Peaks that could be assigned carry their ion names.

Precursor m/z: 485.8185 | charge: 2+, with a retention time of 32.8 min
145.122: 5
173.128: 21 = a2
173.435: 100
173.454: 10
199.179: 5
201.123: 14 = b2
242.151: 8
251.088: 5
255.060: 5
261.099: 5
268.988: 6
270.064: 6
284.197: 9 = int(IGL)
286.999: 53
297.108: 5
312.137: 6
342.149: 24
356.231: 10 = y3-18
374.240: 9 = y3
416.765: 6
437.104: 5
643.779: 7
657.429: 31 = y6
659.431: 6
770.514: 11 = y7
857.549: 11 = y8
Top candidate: LSIGLIQVK
Chance of being right: 0.99
Other candidates: -
Calculated mass: 969.6223 Da
Mass error: +0.2 ppm
Intensity explained: 30%
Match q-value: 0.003
Source protein: Ribonuclease J (rnj, Q18BF6)
Position in protein: 101-109
Taxon: Clostridioides difficile
Measured neutral mass: 969.622 Da
Residues the ladder does not order: G4-I6, Q7-K9

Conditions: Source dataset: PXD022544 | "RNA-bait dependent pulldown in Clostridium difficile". Sample from Clostridioides difficile 630. Experimental condition: strain: 630; material: cell lysate; extract: RNA-bait pull-down eluate (streptavidin beads). enzyme=trypsin. Acquisition details: instrument Orbitrap Fusion, fragmentation HCD.